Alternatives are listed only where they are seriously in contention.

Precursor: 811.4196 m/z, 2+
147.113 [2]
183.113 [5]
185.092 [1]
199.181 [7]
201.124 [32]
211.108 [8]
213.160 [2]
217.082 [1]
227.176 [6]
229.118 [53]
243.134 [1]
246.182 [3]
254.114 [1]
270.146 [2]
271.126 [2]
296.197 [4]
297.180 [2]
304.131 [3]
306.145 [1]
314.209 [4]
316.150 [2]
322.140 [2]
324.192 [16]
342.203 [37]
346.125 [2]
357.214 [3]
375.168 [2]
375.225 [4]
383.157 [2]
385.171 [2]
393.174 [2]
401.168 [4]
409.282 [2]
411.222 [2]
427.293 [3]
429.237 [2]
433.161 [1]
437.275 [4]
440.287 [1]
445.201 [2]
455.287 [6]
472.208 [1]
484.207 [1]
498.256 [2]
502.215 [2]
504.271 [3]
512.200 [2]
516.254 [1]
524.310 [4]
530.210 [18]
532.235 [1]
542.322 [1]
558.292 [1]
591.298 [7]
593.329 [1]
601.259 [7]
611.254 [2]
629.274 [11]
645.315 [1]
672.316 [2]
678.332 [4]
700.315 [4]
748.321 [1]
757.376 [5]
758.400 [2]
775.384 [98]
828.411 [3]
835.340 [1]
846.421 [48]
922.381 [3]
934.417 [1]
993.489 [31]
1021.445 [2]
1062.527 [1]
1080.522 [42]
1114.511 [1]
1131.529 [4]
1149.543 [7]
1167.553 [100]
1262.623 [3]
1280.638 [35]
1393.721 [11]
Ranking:
1) EVLLSSFAPSSEEVK	secure, 99%
Molecular formula: C72H116N16O26
Monoisotopic mass: 1620.8247 Da
Error: -0.0 ppm
Intensity explained: 89%
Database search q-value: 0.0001
Organism: Trichoplusia ni
Observed mass: 1620.825 Da
Residues the ladder does not order: E1-V2
Marked peaks: {"147.113": "y_1", "185.092": "PS internal", "199.181": "LL-CO internal", "201.124": "a_2", "211.108": "b_2-H2O", "213.160": "VL internal", "217.082": "SE internal", "227.176": "LL internal", "229.118": "b_2", "246.182": "y_2", "304.131": "SSF-H2O internal", "306.145": "SFA internal", "314.209": "a_3", "322.140": "SSF internal", "324.192": "b_3-H2O", "342.203": "b_3", "346.125": "SEE internal", "357.214": "y_3-H2O", "375.225": "y_3", "393.174": "SSFA internal", "401.168": "PSSE internal", "427.293": "a_4", "437.275": "b_4-H2O", "455.287": "b_4", "504.271": "y_4", "524.310": "b_5-H2O", "530.210": "PSSEE internal", "542.322": "b_5", "591.298": "y_5", "629.274": "PSSEEV internal", "678.332": "y_6", "757.376": "y_7-H2O", "775.384": "y_7", "828.411": "y_8-H2O", "846.421": "y_8", "993.489": "y_9", "1080.522": "y_10", "1149.543": "y_11-H2O", "1167.553": "y_11", "1262.623": "y_12-H2O", "1280.638": "y_12", "1393.721": "y_13"}

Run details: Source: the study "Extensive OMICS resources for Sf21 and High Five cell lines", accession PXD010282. The study covers Spodoptera frugiperda and Trichoplusia ni. Enzyme: trypsin. Where isotope peaks gave a fragment's charge, it was converted to its singly charged m/z.